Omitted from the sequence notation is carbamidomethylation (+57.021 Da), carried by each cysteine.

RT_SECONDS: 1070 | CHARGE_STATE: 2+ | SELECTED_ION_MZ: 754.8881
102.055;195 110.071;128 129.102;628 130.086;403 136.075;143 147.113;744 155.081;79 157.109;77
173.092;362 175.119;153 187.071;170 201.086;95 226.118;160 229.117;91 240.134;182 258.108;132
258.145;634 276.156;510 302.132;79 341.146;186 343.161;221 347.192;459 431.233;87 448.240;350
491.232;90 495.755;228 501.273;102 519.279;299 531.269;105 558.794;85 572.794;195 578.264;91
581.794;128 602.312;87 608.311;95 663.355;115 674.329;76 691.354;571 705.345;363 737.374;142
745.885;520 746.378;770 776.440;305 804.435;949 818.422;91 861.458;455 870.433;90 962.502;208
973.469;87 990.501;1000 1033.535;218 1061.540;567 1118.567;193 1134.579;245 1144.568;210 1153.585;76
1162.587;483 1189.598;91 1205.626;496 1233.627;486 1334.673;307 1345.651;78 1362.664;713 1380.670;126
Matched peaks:
  147.113 y1
  276.156 y2
  347.192 y3
  448.240 y4
  519.279 y5
  705.345 y7
  818.422 y8
  491.232 b4
  578.264 b5
  691.354 b6
  804.435 b7
  861.458 b8
  431.233 b8 2+
  990.501 b9
  495.755 b9 2+
  1061.540 b10
  531.269 b10 2+
  1162.587 b11
  581.794 b11 2+
  1233.627 b12
  1362.664 b13
  129.102 y1-H2O
  130.086 y1-NH3
  258.145 y2-H2O
  501.273 y5-H2O
  1334.673 y13-H2O
  674.329 b6-NH3
  973.469 b9-NH3
  1144.568 b11-H2O
  572.794 b11-H2O 2+
  608.311 b12-H2O 2+
  1345.651 b13-NH3
  663.355 a6
  776.440 a7
  962.502 a9
  1205.626 a12
  745.885 prec-H2O 2+
  746.378 prec-NH3 2+
  155.081 int AT-H2O
  173.092 int AT
  187.071 int GE
  201.086 int EA
  258.108 int GEA
  302.132 int EAT
  102.055 imm E
  136.075 imm Y
Proposed sequence: RNYGSLIGEATAEK (very high, 99%)
Modified residues: none; Chemical formula: C64H105N19O23; Calculated mass: 1507.7631 Da; Precursor error: -0.9 ppm; Bond coverage: 10 of 13; Protein match: Cell shape-determining protein MreB (mreB, H9L4S9); Location: 204-217; Protein's organism: Vibrio cholerae; Neutral mass: 1507.762 Da; Order not shown by the fragments: R1-G4

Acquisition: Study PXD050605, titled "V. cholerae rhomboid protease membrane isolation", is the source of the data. Sample source (organism): Vibrio cholerae O1 biovar El Tor str. N16961. Recorded for this sample: strain: N16961; material: membrane fraction; fraction: gel band 10. The digest was prepared with trypsin. Mass spectrometer used: Orbitrap Fusion Lumos.